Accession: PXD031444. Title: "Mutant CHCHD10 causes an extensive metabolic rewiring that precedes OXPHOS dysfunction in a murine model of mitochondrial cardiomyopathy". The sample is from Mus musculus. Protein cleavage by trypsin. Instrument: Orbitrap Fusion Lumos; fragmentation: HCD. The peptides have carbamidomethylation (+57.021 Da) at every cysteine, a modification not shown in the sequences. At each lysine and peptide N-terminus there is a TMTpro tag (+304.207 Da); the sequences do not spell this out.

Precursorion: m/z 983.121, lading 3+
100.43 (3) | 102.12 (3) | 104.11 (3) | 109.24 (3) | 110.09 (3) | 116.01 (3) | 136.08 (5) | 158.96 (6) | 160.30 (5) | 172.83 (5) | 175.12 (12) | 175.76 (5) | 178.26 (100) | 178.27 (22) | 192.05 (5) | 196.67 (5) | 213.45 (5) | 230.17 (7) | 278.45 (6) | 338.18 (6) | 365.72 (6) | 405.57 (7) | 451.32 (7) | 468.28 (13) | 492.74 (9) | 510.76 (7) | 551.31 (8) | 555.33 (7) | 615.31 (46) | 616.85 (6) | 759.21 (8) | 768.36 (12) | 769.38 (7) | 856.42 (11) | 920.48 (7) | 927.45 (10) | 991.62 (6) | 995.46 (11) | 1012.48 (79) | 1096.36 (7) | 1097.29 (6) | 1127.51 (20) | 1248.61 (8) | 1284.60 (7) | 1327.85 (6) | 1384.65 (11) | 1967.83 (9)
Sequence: YM(ox)PGSAGMDTTMTGVDPFTGNSAYR 0.90
PTMs: oxidation on M2
Molecular formula: C119[13C]7H192N30[15N]2O43S3
Explained intensity: 46%
Bonds covered: 11 of 24
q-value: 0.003
Precursor neutral mass: 2946.341 Da
Order taken from the database: P3-G4, G7-M12, T13-V15, P17-F18, T19-A23
Assignments: Y immonium (136.08), y1 (175.12), y2 (338.18), b1 (468.28), b2-CH4SO (551.31), b2 (615.31), y7 (768.36), b4 (769.38), b5 (856.42), b7-CH4SO (920.48), b6 (927.45), y9-NH3 (995.46), y9 (1012.48), y10 (1127.51), y13 (1384.65)